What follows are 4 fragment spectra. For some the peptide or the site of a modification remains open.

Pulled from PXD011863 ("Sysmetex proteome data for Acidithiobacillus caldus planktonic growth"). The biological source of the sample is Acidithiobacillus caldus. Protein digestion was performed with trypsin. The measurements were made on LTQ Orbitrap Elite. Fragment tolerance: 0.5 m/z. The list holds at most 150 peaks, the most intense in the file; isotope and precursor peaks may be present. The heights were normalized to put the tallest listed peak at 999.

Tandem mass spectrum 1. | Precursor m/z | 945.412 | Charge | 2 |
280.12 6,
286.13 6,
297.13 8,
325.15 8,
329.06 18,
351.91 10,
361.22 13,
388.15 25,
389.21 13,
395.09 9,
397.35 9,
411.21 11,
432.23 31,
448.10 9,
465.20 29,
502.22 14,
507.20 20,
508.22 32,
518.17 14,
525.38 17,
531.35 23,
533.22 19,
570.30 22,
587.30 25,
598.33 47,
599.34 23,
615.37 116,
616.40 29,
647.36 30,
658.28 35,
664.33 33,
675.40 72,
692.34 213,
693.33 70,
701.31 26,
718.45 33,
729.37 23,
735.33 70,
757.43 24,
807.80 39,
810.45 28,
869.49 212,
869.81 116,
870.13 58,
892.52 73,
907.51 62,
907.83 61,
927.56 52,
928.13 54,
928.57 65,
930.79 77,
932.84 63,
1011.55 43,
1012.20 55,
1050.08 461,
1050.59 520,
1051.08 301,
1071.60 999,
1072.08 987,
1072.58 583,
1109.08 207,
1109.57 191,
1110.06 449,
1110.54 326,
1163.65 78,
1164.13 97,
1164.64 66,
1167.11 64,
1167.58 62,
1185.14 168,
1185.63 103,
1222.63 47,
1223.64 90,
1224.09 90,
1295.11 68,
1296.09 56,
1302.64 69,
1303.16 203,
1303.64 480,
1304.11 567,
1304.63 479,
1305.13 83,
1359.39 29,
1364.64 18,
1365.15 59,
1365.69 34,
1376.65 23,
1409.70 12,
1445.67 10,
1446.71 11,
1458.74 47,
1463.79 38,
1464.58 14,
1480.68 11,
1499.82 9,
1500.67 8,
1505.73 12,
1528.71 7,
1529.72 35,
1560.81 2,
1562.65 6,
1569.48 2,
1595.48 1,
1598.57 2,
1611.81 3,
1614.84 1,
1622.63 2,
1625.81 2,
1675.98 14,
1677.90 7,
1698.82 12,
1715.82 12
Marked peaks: no assignments
Candidate sequences: unassigned
Observed mass: 1888.809 Da

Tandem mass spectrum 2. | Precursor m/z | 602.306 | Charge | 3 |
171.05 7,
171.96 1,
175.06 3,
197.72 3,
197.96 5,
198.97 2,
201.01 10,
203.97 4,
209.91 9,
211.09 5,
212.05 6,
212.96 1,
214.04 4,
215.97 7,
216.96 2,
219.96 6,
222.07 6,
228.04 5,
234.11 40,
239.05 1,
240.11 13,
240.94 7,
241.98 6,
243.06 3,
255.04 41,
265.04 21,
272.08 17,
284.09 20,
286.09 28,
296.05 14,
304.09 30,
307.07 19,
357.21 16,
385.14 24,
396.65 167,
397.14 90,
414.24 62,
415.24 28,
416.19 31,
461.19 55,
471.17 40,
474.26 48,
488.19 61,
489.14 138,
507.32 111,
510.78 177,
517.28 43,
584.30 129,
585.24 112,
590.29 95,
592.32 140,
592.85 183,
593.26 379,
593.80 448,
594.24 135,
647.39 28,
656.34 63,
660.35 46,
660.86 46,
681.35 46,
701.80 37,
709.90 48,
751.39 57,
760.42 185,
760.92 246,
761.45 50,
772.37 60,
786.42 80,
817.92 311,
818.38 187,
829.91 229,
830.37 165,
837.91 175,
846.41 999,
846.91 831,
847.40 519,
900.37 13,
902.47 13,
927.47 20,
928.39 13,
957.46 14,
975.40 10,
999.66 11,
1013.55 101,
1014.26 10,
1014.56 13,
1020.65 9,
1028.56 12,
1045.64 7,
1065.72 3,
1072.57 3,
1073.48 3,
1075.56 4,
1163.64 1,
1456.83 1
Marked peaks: no assignments
Candidate sequences: unidentified
Observed mass: 1803.896 Da

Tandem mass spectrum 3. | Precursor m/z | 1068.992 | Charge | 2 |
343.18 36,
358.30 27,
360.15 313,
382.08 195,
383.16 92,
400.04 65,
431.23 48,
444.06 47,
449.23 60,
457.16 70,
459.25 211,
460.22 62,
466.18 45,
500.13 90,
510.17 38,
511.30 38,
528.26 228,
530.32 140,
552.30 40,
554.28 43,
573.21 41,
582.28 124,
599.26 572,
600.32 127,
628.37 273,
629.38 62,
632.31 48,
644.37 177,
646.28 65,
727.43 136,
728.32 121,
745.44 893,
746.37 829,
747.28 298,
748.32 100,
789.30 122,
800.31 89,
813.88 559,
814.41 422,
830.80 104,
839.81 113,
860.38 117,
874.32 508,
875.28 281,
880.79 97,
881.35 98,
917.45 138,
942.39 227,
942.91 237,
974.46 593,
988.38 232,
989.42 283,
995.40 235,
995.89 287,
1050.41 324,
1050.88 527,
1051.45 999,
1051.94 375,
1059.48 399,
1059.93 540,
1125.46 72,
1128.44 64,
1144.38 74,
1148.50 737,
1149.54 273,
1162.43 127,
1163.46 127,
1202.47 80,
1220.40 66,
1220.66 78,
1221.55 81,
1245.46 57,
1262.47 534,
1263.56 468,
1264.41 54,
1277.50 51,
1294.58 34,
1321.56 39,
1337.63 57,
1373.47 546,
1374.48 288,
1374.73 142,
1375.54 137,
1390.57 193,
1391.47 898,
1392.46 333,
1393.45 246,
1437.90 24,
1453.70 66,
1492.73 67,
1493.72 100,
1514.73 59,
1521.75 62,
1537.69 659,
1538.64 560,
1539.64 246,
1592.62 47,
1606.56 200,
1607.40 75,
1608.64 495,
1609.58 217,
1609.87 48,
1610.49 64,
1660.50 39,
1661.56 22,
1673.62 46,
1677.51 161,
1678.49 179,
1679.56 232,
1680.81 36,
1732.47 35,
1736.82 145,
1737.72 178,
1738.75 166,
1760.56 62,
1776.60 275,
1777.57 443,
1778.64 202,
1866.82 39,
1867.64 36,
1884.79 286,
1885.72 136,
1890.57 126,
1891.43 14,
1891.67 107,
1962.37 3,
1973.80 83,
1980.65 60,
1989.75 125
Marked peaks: no assignments
Candidate sequences: unknown
Observed mass: 2135.969 Da

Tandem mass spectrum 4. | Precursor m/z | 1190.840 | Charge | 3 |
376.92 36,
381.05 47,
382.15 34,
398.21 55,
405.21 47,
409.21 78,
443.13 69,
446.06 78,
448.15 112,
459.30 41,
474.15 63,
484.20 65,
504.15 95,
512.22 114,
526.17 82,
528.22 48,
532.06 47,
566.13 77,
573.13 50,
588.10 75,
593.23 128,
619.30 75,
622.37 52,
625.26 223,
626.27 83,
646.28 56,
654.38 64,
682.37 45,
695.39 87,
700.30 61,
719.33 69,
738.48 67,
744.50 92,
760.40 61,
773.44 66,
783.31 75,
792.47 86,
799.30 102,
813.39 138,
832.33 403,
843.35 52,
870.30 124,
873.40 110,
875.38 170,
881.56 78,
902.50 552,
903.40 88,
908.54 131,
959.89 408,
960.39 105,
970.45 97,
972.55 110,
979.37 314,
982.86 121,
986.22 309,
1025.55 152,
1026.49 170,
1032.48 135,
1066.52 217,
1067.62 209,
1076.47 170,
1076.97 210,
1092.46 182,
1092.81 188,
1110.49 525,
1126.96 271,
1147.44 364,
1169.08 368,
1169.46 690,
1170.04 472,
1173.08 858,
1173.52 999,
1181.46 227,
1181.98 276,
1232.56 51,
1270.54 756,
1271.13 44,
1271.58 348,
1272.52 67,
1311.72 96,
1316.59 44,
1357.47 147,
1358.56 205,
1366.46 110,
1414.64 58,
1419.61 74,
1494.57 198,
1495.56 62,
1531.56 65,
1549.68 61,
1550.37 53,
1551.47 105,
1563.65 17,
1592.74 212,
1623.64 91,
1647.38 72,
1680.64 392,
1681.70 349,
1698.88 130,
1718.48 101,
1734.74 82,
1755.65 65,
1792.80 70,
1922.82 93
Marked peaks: no assignments
Candidate sequences: none found
Observed mass: 3569.498 Da